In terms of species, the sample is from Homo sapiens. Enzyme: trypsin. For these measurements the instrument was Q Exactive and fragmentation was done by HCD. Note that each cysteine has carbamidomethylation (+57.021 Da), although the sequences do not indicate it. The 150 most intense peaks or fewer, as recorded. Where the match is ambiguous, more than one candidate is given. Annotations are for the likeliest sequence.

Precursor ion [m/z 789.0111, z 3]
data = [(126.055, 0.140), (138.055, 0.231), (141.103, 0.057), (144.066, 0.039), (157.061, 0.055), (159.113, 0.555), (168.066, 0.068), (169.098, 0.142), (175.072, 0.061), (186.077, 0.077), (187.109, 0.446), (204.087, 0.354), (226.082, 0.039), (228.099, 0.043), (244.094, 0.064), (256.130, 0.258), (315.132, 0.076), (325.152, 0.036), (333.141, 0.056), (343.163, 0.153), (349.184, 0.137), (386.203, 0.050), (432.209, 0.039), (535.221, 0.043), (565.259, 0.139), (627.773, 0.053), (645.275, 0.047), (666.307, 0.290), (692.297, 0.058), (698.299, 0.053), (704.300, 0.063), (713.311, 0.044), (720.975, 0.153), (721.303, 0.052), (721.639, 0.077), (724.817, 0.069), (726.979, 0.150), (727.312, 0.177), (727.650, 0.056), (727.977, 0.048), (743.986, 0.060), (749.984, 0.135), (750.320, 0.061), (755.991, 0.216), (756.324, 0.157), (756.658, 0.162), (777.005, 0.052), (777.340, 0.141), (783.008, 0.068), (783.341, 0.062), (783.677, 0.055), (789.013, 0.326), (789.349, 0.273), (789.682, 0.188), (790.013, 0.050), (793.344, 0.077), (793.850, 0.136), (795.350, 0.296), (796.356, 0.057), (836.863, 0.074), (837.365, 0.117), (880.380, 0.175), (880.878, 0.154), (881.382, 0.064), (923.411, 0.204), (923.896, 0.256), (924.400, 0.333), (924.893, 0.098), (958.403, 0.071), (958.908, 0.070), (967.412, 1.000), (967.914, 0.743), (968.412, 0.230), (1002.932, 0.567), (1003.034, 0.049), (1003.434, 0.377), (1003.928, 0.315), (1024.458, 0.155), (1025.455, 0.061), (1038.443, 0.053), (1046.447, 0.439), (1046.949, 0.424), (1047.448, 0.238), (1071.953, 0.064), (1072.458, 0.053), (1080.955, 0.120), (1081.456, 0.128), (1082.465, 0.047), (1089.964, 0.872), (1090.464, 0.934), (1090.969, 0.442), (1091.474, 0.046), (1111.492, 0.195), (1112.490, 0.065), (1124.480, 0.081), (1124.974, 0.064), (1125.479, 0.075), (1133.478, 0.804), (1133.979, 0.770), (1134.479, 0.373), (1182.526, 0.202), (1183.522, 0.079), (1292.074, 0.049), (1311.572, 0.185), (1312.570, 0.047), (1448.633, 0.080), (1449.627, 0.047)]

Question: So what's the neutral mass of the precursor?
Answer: It comes to 2364.011 Da, via (m/z − 1.00728) × 3.

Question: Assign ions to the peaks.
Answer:
157.061  internal-SS-H2O
159.113  a2
169.098  b2-H2O
175.072  internal-SS
187.109  b2
256.130  b3-H2O
333.141  internal-SSSA
343.163  b4-H2O
349.184  y3
432.209  b5
565.259  y5
627.773  b13++
666.307  y6
724.817  y13++
726.979  y21+++
727.312  y21+++ iso1
727.650  y21+++ iso2
755.991  y22+++
756.324  y22+++ iso1
756.658  y22+++ iso2
777.340  y7-H2O
783.008  parent-H2O+++
783.341  parent-H2O+++ iso1
783.677  parent-H2O+++ iso2
789.013  parent+++
789.349  parent+++ iso1
789.682  parent+++ iso2
790.013  parent+++ iso3
793.344  y14++
793.850  y14++ iso1
795.350  y7
796.356  y7 iso1
836.863  y15++
837.365  y15++ iso1
880.380  y16++
880.878  y16++ iso1
881.382  y16++ iso2
923.411  y8
923.896  y17++
924.400  y17++ iso1
924.893  y17++ iso2
958.403  y18-H2O++
958.908  y18-H2O++ iso1
967.412  y18++
967.914  y18++ iso1
968.412  y18++ iso2
1002.932  y19++
1003.434  y19++ iso1
1003.928  y19++ iso2
1024.458  y9
1025.455  y9 iso1
1046.447  y20++
1046.949  y20++ iso1
1047.448  y20++ iso2
1080.955  y21-H2O++
1081.456  y21-H2O++ iso1
1089.964  y21++
1090.464  y21++ iso1
1090.969  y21++ iso2
1091.474  y21++ iso3
1111.492  y10
1112.490  y10 iso1
1124.480  y22-H2O++
1124.974  y22-H2O++ iso1
1125.479  y22-H2O++ iso2
1133.478  y22++
1133.979  y22++ iso1
1134.479  y22++ iso2
1182.526  y11
1183.522  y11 iso1
1311.572  y12
1312.570  y12 iso1
1448.633  y13
1449.627  y13 iso1

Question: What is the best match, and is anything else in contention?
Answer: VSSSASSSSHHEASTQETSESSR
Chance of being right: 99%
Not ruled out: n/a